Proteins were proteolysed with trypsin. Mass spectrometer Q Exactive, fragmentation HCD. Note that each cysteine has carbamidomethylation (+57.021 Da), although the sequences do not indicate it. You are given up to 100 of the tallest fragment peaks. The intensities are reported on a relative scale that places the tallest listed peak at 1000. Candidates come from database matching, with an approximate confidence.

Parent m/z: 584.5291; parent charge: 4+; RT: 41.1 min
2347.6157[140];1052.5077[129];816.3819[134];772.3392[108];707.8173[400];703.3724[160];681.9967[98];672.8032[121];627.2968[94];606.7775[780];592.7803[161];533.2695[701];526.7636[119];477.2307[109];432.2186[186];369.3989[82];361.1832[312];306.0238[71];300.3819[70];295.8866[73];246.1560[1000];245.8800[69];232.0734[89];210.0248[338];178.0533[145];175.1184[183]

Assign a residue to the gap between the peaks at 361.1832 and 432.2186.
Measured gap 71.0354 versus residue mass 71.0371: a match to alanine (A).

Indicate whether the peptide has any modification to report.
No, nothing to report.

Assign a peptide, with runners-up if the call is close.
* KICALDDHVCMAFAGLTADAR (confidence 99%)

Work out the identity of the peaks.
ion	m/z
y(2)	246.16
b(10)^2+	606.78
y(5)	533.27
b(12)^2+	707.82
y(3)	361.18
y(4)	432.22
y(1)	175.12
y(7)	703.37
b(7)	816.38
b(9)	1052.51
b(9)^2+	526.76
b(8)^2+	477.23
b(13)-H2O^2+	772.34
internal CA	232.07

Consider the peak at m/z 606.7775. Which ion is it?
The peak at m/z 606.7775 is assigned to b(10)^2+, which represents the first 10 residues (KICALDDHVC), charge 2+.